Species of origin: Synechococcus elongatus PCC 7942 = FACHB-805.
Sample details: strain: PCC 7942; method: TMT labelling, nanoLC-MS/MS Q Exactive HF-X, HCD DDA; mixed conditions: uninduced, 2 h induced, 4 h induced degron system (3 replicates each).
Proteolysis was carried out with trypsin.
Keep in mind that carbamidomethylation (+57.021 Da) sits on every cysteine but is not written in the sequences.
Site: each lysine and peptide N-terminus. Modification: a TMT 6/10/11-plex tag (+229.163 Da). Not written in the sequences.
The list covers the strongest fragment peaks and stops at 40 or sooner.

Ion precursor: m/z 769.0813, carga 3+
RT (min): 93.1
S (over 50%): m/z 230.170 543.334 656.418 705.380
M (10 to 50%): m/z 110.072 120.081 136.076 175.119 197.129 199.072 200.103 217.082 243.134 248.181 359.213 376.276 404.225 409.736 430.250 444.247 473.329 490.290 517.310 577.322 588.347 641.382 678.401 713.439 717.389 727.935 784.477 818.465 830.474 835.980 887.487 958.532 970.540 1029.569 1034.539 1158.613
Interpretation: M(+15.99)LSQLSELEAQLEALQTR, very high
Elemental formula: C95[13C]4H170N25[15N]O34S
Monoisotopic mass: 2304.2198 Da
Precursor error: +1.0 ppm
Backbone bonds with an ion: 14 of 17
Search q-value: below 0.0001
Protein: Phenylalanine--tRNA ligase alpha subunit (pheS, Q31LH5)
Position in protein: 1-18
Organism: Synechococcus elongatus
Fragment ions:
y1: 175.119
y3: 404.225
y4: 517.310
y5: 588.347
y6: 717.389
y7: 830.474
y8: 958.532
y9: 1029.569
y10: 1158.613
b2: 490.290
b3: 577.322
b4: 705.380
b5: 818.465
b7: 1034.539
b4-64: 641.382
b6-18: 887.487
b7-64: 970.540
cleaved tag: 230.170